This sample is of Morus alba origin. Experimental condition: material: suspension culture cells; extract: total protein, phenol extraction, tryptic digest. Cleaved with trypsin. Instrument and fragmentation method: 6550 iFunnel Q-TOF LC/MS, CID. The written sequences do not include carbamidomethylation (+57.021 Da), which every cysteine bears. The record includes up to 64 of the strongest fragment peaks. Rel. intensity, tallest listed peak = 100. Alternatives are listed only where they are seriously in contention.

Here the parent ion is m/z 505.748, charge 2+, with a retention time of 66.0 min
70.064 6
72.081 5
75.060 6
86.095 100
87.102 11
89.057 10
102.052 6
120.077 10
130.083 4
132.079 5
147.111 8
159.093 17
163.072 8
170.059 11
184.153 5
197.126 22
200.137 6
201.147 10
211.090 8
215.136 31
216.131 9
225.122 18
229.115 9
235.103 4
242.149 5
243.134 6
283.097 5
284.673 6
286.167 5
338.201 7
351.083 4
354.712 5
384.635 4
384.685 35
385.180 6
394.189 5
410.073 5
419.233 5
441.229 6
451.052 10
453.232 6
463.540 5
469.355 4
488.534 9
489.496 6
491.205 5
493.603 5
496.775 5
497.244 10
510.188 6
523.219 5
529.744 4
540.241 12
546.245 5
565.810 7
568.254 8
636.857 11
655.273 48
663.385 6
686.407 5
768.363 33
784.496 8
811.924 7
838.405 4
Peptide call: EILDDFMK (confidence 98%)
Modified residues: none | Molecular formula: C45H71N9O15S | Theoretical neutral mass: 1009.4790 Da | Intensity explained: 48% | Bond coverage: 5 of 7 | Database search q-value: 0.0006 | Protein: Trihelix transcription factor GT-3b (L484_016407, W9RYU5)
Annotation:
70.064 6 [unassigned]
72.081 5 [unassigned]
75.060 6 [unassigned]
86.095 100 [L/I immonium]
87.102 11 [unassigned]
89.057 10 [unassigned]
102.052 6 [unassigned]
120.077 10 [unassigned]
130.083 4 [unassigned]
132.079 5 [unassigned]
147.111 8 [y1]
159.093 17 [unassigned]
163.072 8 [unassigned]
170.059 11 [unassigned]
184.153 5 [unassigned]
197.126 22 [unassigned]
200.137 6 [unassigned]
201.147 10 [unassigned]
211.090 8 [unassigned]
215.136 31 [a2]
216.131 9 [unassigned]
225.122 18 [b2-H2O]
229.115 9 [unassigned]
235.103 4 [unassigned]
242.149 5 [unassigned]
243.134 6 [b2]
283.097 5 [unassigned]
284.673 6 [unassigned]
286.167 5 [unassigned]
338.201 7 [b3-H2O]
351.083 4 [unassigned]
354.712 5 [unassigned]
384.635 4 [unassigned]
384.685 35 [y6²⁺]
385.180 6 [unassigned]
394.189 5 [unassigned]
410.073 5 [unassigned]
419.233 5 [unassigned]
441.229 6 [y7²⁺]
451.052 10 [unassigned]
453.232 6 [b4-H2O]
463.540 5 [unassigned]
469.355 4 [unassigned]
488.534 9 [unassigned]
489.496 6 [unassigned]
491.205 5 [unassigned]
493.603 5 [unassigned]
496.775 5 [unassigned]
497.244 10 [unassigned]
510.188 6 [unassigned]
523.219 5 [y4-NH3]
529.744 4 [unassigned]
540.241 12 [y4]
546.245 5 [unassigned]
565.810 7 [unassigned]
568.254 8 [b5-H2O]
636.857 11 [unassigned]
655.273 48 [y5]
663.385 6 [unassigned]
686.407 5 [unassigned]
768.363 33 [y6]
784.496 8 [unassigned]
811.924 7 [unassigned]
838.405 4 [unassigned]